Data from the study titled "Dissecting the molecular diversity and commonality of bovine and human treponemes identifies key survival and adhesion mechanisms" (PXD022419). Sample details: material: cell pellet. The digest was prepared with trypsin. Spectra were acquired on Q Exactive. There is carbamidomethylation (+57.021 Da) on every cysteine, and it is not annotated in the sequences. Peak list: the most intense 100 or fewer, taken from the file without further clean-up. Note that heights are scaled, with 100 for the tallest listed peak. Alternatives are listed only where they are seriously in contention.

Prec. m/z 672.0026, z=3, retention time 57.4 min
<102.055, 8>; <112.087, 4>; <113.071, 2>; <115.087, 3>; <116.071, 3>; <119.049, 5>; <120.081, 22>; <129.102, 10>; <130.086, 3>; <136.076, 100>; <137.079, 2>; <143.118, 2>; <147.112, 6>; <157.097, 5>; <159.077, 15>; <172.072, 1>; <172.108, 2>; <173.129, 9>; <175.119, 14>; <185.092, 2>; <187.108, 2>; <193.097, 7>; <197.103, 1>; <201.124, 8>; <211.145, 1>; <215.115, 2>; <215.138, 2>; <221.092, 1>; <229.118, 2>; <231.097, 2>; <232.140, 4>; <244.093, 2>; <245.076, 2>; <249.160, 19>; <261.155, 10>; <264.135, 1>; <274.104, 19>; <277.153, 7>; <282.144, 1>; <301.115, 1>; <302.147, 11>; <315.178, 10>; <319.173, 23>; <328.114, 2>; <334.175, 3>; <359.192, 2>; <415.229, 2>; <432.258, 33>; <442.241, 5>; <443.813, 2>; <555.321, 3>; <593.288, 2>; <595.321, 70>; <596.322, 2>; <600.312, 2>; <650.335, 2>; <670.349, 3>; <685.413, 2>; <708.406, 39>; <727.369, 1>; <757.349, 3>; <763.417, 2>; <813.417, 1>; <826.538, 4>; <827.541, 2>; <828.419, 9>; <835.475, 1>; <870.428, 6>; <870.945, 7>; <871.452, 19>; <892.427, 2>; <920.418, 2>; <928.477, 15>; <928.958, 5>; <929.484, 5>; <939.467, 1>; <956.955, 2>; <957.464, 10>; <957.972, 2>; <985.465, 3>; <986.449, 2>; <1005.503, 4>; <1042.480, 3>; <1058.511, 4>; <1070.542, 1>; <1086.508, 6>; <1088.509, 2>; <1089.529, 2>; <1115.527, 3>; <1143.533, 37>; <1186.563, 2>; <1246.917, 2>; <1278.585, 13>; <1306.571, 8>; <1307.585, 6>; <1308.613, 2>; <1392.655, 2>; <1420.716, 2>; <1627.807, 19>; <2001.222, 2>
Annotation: 175.119: y1; 232.140: y2; 319.173: y3; 432.258: y4; 595.321: y5; 708.406: y6; 871.452: y7; 928.477: y8; 1186.563: y10; 1627.807: y14; 870.945: y15^2; 159.077: b2; 274.104: b3; 600.312: b6; 828.419: b8; 957.464: b9; 1086.508: b10; 1143.533: b11; 1306.571: b12; 215.115: y2-17; 302.147: y3-17; 415.229: y4-17; 939.467: b9-18; 1058.511: a10; 1115.527: a11; 173.129: LS-28 internal; 193.097: GY-28 internal; 201.124: LS internal; 221.092: GY internal; 229.118: DI internal; 245.076: DE internal; 249.160: YL-28 internal; 277.153: YL internal; 334.175: GYL internal; 442.241: DIGR internal; 102.055: Imm-E; 112.087: Imm-R-17; 136.076: Imm-Y; 137.079: Imm-Y 13C; 596.322: y5 13C; 929.484: y8 13C; 1307.585: b12 13C
Possible identities:
1. TGDIGRLDEEGYLYLSGR (prob. 99%)
Modifications: none | Precursor error: +2.8 ppm | Measured neutral mass: 2012.986 Da